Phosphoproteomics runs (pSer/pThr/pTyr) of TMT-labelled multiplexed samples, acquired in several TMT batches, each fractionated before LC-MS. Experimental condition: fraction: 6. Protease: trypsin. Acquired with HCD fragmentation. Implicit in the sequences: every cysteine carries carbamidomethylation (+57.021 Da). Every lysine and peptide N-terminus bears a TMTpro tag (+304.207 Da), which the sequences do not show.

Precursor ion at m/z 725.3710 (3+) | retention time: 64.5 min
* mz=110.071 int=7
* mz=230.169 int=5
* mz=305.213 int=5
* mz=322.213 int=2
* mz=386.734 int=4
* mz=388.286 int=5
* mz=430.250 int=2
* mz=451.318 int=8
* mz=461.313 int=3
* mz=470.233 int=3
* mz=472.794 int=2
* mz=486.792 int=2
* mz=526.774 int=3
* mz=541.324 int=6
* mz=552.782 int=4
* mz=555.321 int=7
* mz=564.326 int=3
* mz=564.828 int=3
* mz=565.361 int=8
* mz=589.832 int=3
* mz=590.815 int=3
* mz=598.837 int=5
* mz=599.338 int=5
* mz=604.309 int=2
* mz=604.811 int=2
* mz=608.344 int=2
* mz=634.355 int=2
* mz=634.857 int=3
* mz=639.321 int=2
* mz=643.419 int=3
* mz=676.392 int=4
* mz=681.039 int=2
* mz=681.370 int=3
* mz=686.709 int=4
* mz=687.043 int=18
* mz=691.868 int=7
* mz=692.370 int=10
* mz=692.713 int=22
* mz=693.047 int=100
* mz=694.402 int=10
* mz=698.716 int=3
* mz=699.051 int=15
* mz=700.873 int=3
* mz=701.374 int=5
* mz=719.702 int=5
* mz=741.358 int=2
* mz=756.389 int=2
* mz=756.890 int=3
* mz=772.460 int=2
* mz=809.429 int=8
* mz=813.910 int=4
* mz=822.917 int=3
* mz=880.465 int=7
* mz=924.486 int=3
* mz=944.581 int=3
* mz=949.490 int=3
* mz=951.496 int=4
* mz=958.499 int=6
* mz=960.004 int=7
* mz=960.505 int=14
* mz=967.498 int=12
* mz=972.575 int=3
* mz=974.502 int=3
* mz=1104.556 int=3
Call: RLS(+79.97)ESLHSADENK, probability 95%
Molecular formula: C76[13C]14H151N22[15N]4O33P; Calculated mass: 2173.1026 Da; Mass error: -5.2 ppm
Identified fragments: 451.32 (y1); 565.36 (y2); 694.40 (y3); 809.43 (y4); 880.47 (y5); 967.50 (y6); 1104.56 (y7); 552.78 (y7²⁺); 461.31 (b1); 604.31 (b7²⁺); 676.39 (y3-H2O); 949.49 (y6-H2O); 643.42 (b3-H3PO4); 322.21 (b3-H3PO4²⁺); 772.46 (b4-H3PO4); 386.73 (b4-H3PO4²⁺); 430.25 (b5-H3PO4²⁺); 470.23 (b5-H2O²⁺); 972.58 (b6-H3PO4); 486.79 (b6-H3PO4²⁺); 526.77 (b6-H2O²⁺); 555.32 (b7-H3PO4²⁺); 598.84 (b8-H3PO4²⁺); 634.36 (b9-H3PO4²⁺); 691.87 (b10-H3PO4²⁺); 756.39 (b11-H3PO4²⁺); 692.71 (precursor-H3PO4³⁺); 719.70 (precursor-NH3³⁺); 110.07 (H immonium); 305.21 (tag ion); 599.34 (b8-H3PO4²⁺ isotope); 604.81 (b7²⁺ isotope); 692.37 (b10-H3PO4²⁺ isotope); 756.89 (b11-H3PO4²⁺ isotope)